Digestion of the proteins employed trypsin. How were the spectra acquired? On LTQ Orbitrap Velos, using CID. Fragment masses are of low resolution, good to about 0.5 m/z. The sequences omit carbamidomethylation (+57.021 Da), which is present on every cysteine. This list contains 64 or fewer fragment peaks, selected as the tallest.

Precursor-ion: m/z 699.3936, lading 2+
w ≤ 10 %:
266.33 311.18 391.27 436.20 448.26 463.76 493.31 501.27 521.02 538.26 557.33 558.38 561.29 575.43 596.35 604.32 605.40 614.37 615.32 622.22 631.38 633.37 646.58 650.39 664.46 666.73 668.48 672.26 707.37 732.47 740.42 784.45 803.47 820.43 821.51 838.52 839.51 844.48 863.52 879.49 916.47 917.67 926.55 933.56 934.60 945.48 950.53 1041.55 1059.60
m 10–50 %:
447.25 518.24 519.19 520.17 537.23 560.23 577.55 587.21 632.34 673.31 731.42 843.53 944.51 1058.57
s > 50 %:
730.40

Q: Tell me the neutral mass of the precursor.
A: 1396.773 Da; that is (m/z − 1.00728) times 2.

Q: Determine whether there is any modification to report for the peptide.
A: Yes, the peptide bears a heavy SILAC label on K12.

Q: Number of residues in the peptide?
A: It contains 12 residues.

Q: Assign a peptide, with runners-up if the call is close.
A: EPLNTIGLIYEK[Label:13C(6)15N(2)]
Chance of being right: 0.99

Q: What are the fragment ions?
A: y3 +YEK[Label:13C(6)15N(2)] at 447.25, y4 +I at 560.23, y5 +L at 673.31, y6 +G at 730.40, y7 +I at 843.53, y8 +T at 944.51, y9 +N at 1058.57, b6 at 668.48, b8 +GL at 838.52, y8-H2O at 926.55, y9-NH3 at 1041.55, y10-H2O^2+ at 577.55, b4-H2O at 436.20, b5-H2O at 537.23, b6-H2O at 650.39, b7-H2O at 707.37, b8-H2O at 820.43, b9-H2O at 933.56, y3 isotope at 448.26, y4 isotope at 561.29, y6 isotope at 731.42, y7 isotope at 844.48, y8 isotope at 945.48, y9 isotope at 1059.60

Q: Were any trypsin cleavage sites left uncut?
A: Missed sites: 0.

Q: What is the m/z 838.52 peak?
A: m/z 838.52 is due to b8, that is, the first 8 residues (EPLNTIGL), charge 1+.

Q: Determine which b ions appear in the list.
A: b6 and b8.

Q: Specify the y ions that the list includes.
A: y3, y4, y5, y6, y7, y8 and y9.